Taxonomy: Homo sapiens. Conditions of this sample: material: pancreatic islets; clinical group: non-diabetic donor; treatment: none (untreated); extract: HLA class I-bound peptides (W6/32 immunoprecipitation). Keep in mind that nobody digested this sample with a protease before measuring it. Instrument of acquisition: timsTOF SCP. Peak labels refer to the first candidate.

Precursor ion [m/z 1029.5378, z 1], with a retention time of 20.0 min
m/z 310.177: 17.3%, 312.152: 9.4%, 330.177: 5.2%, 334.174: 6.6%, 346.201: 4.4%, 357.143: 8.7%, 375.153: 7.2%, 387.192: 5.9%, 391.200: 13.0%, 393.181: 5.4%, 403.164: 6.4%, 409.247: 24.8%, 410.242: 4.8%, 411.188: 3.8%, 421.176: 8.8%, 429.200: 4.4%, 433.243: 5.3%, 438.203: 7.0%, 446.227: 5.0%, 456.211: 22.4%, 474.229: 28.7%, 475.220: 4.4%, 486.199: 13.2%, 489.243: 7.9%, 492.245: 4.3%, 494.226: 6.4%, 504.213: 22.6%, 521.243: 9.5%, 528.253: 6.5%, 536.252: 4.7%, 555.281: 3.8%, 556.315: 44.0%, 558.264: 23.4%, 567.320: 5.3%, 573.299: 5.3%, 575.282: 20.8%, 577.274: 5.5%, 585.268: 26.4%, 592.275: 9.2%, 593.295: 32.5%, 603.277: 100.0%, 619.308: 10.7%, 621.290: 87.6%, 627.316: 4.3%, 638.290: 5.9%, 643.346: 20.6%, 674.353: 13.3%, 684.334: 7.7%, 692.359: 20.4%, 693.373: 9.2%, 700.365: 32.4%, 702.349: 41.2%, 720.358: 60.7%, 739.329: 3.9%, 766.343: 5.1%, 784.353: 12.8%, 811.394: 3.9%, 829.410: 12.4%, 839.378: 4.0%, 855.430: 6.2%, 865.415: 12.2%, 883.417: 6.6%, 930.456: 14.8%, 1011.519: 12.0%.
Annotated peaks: y2 +YK at 310.177; y3 +V at 409.247; y4 +F at 556.315; y5 +S at 643.346; y6 +G at 700.365; y7 +E at 829.410; y8 +T at 930.456; b4 at 387.192; b5 +S at 474.229; b6 +F at 621.290; b7 +V at 720.358; b8 +Y at 883.417; y7-H2O at 811.394; b5-H2O at 456.211; b6-H2O at 603.277; b7-H2O at 702.349; b8-H2O at 865.415; a5 at 446.227; a6 at 593.295; a7 at 692.359; a8 at 855.430; precursor-H2O at 1011.519; int. SFV at 334.174; int. TEGS at 375.153; int. GSFV at 391.200; int. EGSF at 421.176; a7 isotope at 693.373
Peptide candidates:
#1 VTEGSFVYK	99%
Calculated monoisotopic mass: 1028.5179 Da | Mass error: +12.3 ppm | Explained intensity: 68% | Bonds covered: 8 of 8 | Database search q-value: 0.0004 | Precursor neutral mass: 1028.531 Da | Residues whose order the peaks leave open: none